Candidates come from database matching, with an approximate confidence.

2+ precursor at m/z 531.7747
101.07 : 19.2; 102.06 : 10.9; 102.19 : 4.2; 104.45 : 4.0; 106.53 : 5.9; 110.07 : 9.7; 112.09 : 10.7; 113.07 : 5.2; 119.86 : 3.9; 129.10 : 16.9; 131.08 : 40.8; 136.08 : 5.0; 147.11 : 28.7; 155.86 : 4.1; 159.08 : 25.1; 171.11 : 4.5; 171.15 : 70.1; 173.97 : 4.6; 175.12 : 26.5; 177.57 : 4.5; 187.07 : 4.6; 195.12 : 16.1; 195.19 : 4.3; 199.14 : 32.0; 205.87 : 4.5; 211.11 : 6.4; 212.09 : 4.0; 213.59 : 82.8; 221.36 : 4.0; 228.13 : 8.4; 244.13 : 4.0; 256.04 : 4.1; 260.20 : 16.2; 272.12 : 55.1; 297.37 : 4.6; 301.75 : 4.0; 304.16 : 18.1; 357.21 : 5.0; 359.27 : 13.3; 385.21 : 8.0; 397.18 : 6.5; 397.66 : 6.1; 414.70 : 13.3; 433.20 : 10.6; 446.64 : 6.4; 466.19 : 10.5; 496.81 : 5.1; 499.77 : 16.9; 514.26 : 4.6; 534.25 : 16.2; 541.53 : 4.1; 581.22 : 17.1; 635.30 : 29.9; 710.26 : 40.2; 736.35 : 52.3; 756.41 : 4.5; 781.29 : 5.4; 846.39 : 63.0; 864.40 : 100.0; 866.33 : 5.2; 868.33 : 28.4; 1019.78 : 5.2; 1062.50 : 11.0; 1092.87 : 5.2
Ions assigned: 175.12 y1 +R, 304.16 y2 +E, 433.20 y3 +E, 534.25 y4 +T, 635.30 y5 +T, 736.35 y6 +T, 864.40 y7 +Q, 199.14 b2 +VV, 846.39 y7-H2O, 171.15 a2, 101.07 imm. Q, 102.06 imm. E, 112.09 imm. R-NH3
Leading candidate: VVQTTTEER
Match confidence: very high
PTMs: none
Elemental formula: C43H75N13O18
Calculated mass: 1061.5353 Da
Precursor mass error: -0.4 ppm
Bonds covered: 7 of 8
Protein match: Kinetochore protein NDC80 homolog (NDC80, O14777)
Protein positions: 567-575
Observed mass: 1061.535 Da

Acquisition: The biological material was derived from Homo sapiens. Conditions of this sample: strain: U2OS; material: cell lysate pull-down (bound fraction); extract: nanotrap immunoprecipitation. Peptides were produced with trypsin as the protease. Data were collected on Q Exactive HF. The software merged each recognised isotope cluster into one peak at charge 1.